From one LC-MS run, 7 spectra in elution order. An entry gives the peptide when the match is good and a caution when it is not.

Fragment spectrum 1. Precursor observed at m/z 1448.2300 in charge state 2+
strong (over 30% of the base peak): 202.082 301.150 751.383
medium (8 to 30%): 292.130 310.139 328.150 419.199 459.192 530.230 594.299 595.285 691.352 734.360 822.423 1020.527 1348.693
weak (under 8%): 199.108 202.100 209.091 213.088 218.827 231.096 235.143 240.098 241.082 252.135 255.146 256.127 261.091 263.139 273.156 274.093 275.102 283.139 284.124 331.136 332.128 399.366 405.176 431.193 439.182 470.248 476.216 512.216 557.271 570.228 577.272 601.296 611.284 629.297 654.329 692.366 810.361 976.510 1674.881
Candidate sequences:
* SNVYQPTEMAVVLNGGTIPTAPPSHTGR with an M+1 precursor, 90%
Matched intensity: 75%; Protein match: G-protein coupled receptor family C group 5 member B (GPRC5B, Q9NZH0); Organism: Homo sapiens; Measured neutral mass: 2894.445 Da (M+1 peak)
Annotation: {"202.082": "b2", "751.383": "y7", "301.150": "b3", "1020.527": "y10", "310.139": "internal-PTE-H2O", "328.150": "internal-PTE", "734.360": "y7-NH3", "419.199": "internal-PPSH", "1348.693": "y14", "530.230": "internal-PTEMA", "822.423": "y8", "292.130": "internal-YQ", "459.192": "internal-PTEM", "629.297": "internal-PTEMAV", "1674.881": "y17", "273.156": "a3", "431.193": "internal-EMAV", "199.108": "internal-PT", "284.124": "b3-NH3", "577.272": "internal-PPSHTG", "332.128": "internal-EMA", "283.139": "b3-H2O", "470.248": "y4", "263.139": "internal-VY", "654.329": "y6", "231.096": "internal-TE", "557.271": "y5", "235.143": "internal-VY-CO", "261.091": "internal-EM", "213.088": "internal-TE-H2O"}

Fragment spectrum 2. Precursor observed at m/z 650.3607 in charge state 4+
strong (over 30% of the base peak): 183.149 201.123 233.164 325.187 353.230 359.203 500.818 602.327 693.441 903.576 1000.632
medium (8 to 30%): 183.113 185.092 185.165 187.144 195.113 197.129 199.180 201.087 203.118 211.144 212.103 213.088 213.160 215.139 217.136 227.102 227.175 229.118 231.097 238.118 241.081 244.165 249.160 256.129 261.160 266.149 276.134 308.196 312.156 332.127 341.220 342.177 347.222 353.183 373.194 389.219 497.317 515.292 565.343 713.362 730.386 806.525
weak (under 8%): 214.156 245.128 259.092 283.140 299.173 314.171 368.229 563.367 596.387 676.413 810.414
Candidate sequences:
* VLAEMLTEEEVVPSAPPLPVRPPK, 90%
Matched intensity: 44%; Protein match: Kinesin-like protein KIF12 (KIF12, Q96FN5); Organism: Homo sapiens; Measured neutral mass: 2597.414 Da
Annotation: {"693.441": "y6", "903.576": "y8", "500.818": "y9++", "1000.632": "y9", "353.230": "internal-PVR", "185.165": "a2", "238.118": "internal-PSA-H2O", "213.160": "b2", "347.222": "y6++", "341.220": "y3", "308.196": "internal-PPL", "353.183": "internal-PSAP", "806.525": "y7", "249.160": "y4++", "332.127": "internal-AEM", "497.317": "y4", "256.129": "internal-PSA", "266.149": "internal-APP", "244.165": "y2", "563.367": "internal-PLPVR", "676.413": "y6-NH3", "314.171": "internal-LAE", "596.387": "y5"}

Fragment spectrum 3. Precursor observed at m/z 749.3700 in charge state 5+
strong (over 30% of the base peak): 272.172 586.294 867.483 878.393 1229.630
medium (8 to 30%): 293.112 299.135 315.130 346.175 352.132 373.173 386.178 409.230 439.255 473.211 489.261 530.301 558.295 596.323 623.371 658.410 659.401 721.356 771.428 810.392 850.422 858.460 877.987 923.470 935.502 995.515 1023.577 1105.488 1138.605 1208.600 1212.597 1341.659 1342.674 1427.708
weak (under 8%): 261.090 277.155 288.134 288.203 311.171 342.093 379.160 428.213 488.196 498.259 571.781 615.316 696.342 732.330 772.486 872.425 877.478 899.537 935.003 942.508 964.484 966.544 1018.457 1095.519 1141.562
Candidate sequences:
* MEDGSLDITQSIEDDPLLDAQLLPHHSLQAHFR with an M+1 precursor, 55%
Measured neutral mass: 3741.814 Da (M+1 peak)
Annotation: {"1229.630": "y10", "858.460": "y7", "995.515": "y8", "1212.597": "y10-NH3", "771.428": "y6", "489.261": "y8-H2O++", "615.316": "y10++", "261.090": "b2", "498.259": "y8++"}

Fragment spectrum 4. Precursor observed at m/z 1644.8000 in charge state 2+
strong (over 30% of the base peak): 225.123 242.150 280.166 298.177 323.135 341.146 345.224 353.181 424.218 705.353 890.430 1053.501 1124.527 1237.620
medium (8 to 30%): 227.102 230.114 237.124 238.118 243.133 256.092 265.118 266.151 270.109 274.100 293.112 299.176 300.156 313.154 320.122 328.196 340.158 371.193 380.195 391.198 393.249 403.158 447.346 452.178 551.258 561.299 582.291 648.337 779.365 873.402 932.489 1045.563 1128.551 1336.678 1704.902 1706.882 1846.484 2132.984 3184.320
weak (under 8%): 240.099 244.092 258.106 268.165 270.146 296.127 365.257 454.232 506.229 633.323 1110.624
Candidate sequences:
* ELQAGTPLSLFGDTYETQ(+0.98)VIAYGQGSSEGLR, 55%
* ELQAGTPLSLFGDTYETQVIAYGQGSSEGLR with an M+1 precursor, 30%
The extra dalton could be deamidation or an isotope peak.
Protein match: 3-hydroxyanthranilate 3,4-dioxygenase (HAAO, P46952); Organism: Homo sapiens; Measured neutral mass: 3287.585 Da
Annotation (top candidate): {"353.181": "b3-H2O", "890.430": "y9", "345.224": "y3", "1124.527": "y11", "298.177": "internal-PLS", "280.166": "internal-PLS-H2O", "1053.501": "y10", "225.123": "b2-H2O", "1237.620": "y12", "705.353": "y7", "242.150": "internal-LQ", "424.218": "b4-H2O", "320.122": "internal-FGD", "561.299": "y5", "582.291": "b6-H2O", "371.193": "b3", "230.114": "internal-AGT", "243.133": "b2", "1336.678": "y13", "873.402": "y9-NH3", "648.337": "y6", "293.112": "internal-YE", "237.124": "internal-TY-CO", "328.196": "y3-NH3", "265.118": "internal-TY", "300.156": "internal-EGL"}

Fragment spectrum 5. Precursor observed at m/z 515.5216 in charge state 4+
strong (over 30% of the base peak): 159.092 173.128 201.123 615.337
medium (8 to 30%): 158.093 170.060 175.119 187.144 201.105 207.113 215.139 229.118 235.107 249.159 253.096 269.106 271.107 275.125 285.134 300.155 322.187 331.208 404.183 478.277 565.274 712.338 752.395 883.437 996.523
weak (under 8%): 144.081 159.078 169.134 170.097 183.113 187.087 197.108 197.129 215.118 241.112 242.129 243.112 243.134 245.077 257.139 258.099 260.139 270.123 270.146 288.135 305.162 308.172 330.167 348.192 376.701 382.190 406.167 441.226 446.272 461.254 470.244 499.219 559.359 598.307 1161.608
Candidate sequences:
* SIWTIDLAYLMHHFGVR, 99%
Matched intensity: 76%; Protein match: Protein GUCD1 (GUCD1, Q96NT3); Organism: Homo sapiens; Measured neutral mass: 2058.057 Da
Annotation: {"173.128": "a2", "159.092": "W immonium", "615.337": "y5", "201.123": "b2", "478.277": "y4", "187.144": "internal-TI-CO", "175.119": "y1", "752.395": "y6", "229.118": "internal-ID", "883.437": "y7", "285.134": "internal-HF", "207.113": "internal-AY-CO", "300.155": "internal-DLA", "269.106": "internal-MH", "235.107": "internal-AY", "275.125": "internal-HH", "996.523": "y8", "215.139": "internal-TI", "158.093": "y1-NH3", "331.208": "y3", "330.167": "internal-TID", "348.192": "internal-LAY", "257.139": "internal-HF-CO", "197.129": "internal-TI-H2O", "598.307": "y5-NH3", "308.172": "y5++", "406.167": "internal-MHH", "270.123": "internal-WT-H2O", "288.135": "internal-WT", "382.190": "internal-LMH", "470.244": "b4-H2O", "376.701": "y6++", "183.113": "b2-H2O", "260.139": "internal-WT-CO", "441.226": "internal-HFGV", "461.254": "y4-NH3", "241.112": "internal-MH-CO"}

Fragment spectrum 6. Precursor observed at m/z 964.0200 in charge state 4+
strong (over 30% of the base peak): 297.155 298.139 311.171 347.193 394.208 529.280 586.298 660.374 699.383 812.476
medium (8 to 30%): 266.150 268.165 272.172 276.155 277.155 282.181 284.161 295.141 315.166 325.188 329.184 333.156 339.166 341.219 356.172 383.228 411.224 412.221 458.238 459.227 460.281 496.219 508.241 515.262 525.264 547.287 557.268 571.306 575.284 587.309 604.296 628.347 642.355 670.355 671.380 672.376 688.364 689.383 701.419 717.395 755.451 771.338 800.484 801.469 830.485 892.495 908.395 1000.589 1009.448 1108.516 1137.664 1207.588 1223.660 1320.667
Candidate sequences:
* ALGTGFGIIPVGGTYLIQSVPAELNMDHTVVLQLAEK with an M+1 precursor, 75%
* ALGTGFGIIPVGGTYLIQSVPAELN(+0.98)MDHTVVLQLAEK, 10%
Protein match: Vacuolar-sorting protein SNF8 (SNF8, Q96H20); Organism: Homo sapiens; Measured neutral mass: 3852.051 Da (M+1 peak)
Annotation (top candidate): {"298.139": "internal-PAE", "311.171": "internal-PVGG", "699.383": "b8-H2O", "812.476": "b9-H2O", "586.298": "b7-H2O", "347.193": "y3", "529.280": "b6-H2O", "297.155": "internal-QSV-H2O", "701.419": "y6", "411.224": "internal-PAEL", "460.281": "y4", "329.184": "y3-H2O", "571.306": "y5-NH3", "268.165": "internal-VPA", "830.485": "b9", "325.188": "b4-H2O", "412.221": "internal-QSVP", "266.150": "internal-SVP-H2O", "525.264": "internal-PAELN", "575.284": "internal-PVGGTY", "341.219": "internal-VLQ", "717.395": "b8", "276.155": "y2", "547.287": "b6", "315.166": "internal-QSV", "284.161": "internal-SVP", "1137.664": "y10", "800.484": "y7"}

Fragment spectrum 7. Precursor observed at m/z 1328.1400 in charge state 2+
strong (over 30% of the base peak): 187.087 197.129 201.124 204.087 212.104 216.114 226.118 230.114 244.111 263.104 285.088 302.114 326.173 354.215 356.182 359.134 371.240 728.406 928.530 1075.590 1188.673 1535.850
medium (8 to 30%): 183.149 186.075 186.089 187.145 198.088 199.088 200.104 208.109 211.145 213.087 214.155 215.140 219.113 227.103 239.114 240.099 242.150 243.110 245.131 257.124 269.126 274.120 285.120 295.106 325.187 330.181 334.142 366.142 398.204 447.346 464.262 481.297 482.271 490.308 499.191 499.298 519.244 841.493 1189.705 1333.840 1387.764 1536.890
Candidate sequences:
* GWWDGQGAFDFAQIFSLTQQPVR with an M+1 precursor, 75%
* GWWDGQ(+0.98)GAFDFAQIFSLTQQPVR, 15%
The extra dalton could be deamidation or an isotope peak.
Protein match: Secernin-2 (SCRN2, Q96FV2); Organism: Homo sapiens; Measured neutral mass: 2654.265 Da (M+1 peak)
Annotation (top candidate): {"371.240": "y3", "244.111": "b2", "354.215": "y3-NH3", "216.114": "a2", "1075.590": "y9", "728.406": "y6", "928.530": "y8", "1188.673": "y10", "359.134": "internal-WDG", "243.110": "internal-GQG", "325.187": "internal-QPV", "334.142": "internal-AFD", "1387.764": "y12", "499.298": "y4", "841.493": "y7", "482.271": "y4-NH3", "257.124": "internal-QGA"}

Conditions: The sample was prepared from Homo sapiens. The study asks whether protein cargo in exosomes stays ubiquitylated, by profiling the proteome and ubiquitylation sites of human urinary exosomes. Exosome proteins were fractionated and analysed as a total proteome. Ubiquitin-remnant peptides were enriched by immunoprecipitation to map ubiquitylation sites and linkage types. Recorded for this sample: material: urinary exosomes. Enzyme used for proteolysis: trypsin. Dissociation method: HCD.